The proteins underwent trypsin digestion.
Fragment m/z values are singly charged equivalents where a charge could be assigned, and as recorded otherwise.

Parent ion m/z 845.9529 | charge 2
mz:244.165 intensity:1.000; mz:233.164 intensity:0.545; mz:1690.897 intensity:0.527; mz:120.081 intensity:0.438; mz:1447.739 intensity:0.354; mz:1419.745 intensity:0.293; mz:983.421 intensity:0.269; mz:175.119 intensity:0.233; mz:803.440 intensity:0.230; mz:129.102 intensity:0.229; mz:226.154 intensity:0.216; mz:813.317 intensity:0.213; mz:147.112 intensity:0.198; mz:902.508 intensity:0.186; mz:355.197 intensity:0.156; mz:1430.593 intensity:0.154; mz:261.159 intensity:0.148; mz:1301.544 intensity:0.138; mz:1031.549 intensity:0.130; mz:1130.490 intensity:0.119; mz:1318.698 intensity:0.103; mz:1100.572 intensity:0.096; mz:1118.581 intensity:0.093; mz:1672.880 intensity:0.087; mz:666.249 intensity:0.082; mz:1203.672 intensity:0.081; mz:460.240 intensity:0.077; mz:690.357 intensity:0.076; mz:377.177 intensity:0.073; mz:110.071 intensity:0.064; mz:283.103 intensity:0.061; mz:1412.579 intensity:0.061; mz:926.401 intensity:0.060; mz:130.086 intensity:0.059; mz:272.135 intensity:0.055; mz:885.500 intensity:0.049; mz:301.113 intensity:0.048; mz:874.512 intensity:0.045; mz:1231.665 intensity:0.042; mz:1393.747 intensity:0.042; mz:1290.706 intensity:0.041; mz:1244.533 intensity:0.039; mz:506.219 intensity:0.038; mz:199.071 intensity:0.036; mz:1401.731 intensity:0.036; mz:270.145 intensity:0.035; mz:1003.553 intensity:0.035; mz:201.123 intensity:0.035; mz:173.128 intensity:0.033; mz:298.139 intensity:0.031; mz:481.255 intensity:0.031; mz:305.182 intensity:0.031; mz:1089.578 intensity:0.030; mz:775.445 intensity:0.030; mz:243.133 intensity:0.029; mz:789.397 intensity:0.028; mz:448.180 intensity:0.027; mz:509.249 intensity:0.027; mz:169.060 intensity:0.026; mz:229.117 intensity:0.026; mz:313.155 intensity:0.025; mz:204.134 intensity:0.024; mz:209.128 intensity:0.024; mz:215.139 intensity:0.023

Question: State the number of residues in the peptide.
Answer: It contains 15 residues.

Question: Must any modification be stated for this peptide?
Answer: None to report.

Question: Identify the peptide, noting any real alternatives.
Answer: RDLGTFLVESLSEPK
P(correct): 99%

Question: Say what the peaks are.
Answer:
| m/z | ion |
|---|---|
| 120.081 | Imm-F |
| 129.102 | y_1-H2O+ |
| 130.086 | y_1-NH3+ |
| 147.112 | y_1+ |
| 173.128 | internal SL-CO |
| 201.123 | internal SL |
| 226.154 | y_2-H2O+ |
| 229.117 | internal DL |
| 233.164 | internal FL-CO |
| 244.165 | y_2+ |
| 261.159 | internal FL |
| 272.135 | b_2+ |
| 355.197 | y_3-H2O+ |
| 460.240 | y_4+ |
| 690.357 | b_6+ |
| 775.445 | a_7+ |
| 789.397 | y_7+ |
| 803.440 | b_7+ |
| 874.512 | a_8+ |
| 902.508 | b_8+ |
| 1003.553 | a_9+ |
| 1031.549 | b_9+ |
| 1100.572 | b_10-H2O+ |
| 1118.581 | b_10+ |
| 1203.672 | a_11+ |
| 1231.665 | b_11+ |
| 1290.706 | a_12+ |
| 1318.698 | b_12+ |
| 1419.745 | a_13+ |
| 1447.739 | b_13+ |
| 1690.897 | precursor+ |

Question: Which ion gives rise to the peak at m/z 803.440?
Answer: The peak at m/z 803.440 comes from b_7+, that is, the first 7 residues (RDLGTFL), charge 1+.

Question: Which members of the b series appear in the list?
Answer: b2, b6, b7, b8, b9, b10, b11, b12 and b13.

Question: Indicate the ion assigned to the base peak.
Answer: m/z 244.165 is identified as y_2+, representing the last 2 residues (PK), charge 1+.